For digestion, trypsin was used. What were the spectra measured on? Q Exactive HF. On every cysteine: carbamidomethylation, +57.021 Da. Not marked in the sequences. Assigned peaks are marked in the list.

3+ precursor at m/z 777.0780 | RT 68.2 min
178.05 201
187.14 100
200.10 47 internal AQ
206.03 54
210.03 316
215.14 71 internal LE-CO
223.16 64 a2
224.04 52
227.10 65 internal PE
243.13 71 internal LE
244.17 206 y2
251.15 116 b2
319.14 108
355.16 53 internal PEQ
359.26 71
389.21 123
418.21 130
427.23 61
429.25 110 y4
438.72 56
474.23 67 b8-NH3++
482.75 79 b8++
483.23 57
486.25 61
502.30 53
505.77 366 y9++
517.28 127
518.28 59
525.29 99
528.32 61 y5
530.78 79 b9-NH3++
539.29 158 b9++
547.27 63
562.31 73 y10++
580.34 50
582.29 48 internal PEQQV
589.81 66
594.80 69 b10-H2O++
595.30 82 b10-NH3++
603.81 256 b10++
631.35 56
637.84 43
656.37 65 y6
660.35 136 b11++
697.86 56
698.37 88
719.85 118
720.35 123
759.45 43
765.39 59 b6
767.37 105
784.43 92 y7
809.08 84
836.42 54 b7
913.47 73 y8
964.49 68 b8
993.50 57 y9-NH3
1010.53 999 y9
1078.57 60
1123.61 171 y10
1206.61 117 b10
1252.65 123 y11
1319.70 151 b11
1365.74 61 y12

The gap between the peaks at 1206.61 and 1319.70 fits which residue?
A difference of 113.09 is observed; it matches leucine or isoleucine (L/I), residue mass 113.08.

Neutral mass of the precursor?
2328.212 Da. Working: subtract the proton mass 1.00728 from the m/z, then multiply by 3.

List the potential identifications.
HLEKQEAQLELPEQQVGQPK 99%

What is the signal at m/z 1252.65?
The peak at m/z 1252.65 is the ion y11, which here means the last 11 residues (ELPEQQVGQPK), charge 1+.

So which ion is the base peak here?
m/z 1010.53 is labelled y9, which refers to the last 9 residues (PEQQVGQPK), charge 1+.

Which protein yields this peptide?
Involucrin (IVL, P07476), residues 482 to 501.

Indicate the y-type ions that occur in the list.
y2, y4, y5, y6, y7, y8, y9, y10, y11 and y12.